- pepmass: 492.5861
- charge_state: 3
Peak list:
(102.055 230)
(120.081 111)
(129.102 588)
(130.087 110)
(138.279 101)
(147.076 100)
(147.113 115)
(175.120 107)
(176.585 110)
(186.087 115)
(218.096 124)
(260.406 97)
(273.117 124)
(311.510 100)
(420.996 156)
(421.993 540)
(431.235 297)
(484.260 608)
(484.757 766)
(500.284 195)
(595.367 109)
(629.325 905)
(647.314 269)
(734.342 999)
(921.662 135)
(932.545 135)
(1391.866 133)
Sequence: KVSNAEISSEQQR
Est. probability: 99%
PTMs: none
Calculated mass: 1474.7376 Da
Precursor mass error: -0.8 ppm
Matched intensity: 42%
Bond coverage: 6 of 12
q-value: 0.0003
Taxon: Flavobacterium johnsoniae
Precursor neutral mass: 1474.736 Da
Peak identities:
102.055  Imm-E
175.120  y1
273.117  internal-SNA
431.235  y3
500.284  b5
629.325  b6
647.314  y5
734.342  y6

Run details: Species sampled: Flavobacterium johnsoniae. The sample: strain: CJ1827 (streptomycin-resistant derivative of ATCC 17061); material: cell lysate; medium: Casitone Yeast Extract (CYE); extract: anti-GFP co-immunoprecipitation after DSSO cross-linking. Digested with trypsin. Measured on Q Exactive Plus. Fragments with a clear isotope pattern were recalculated as singly charged ions.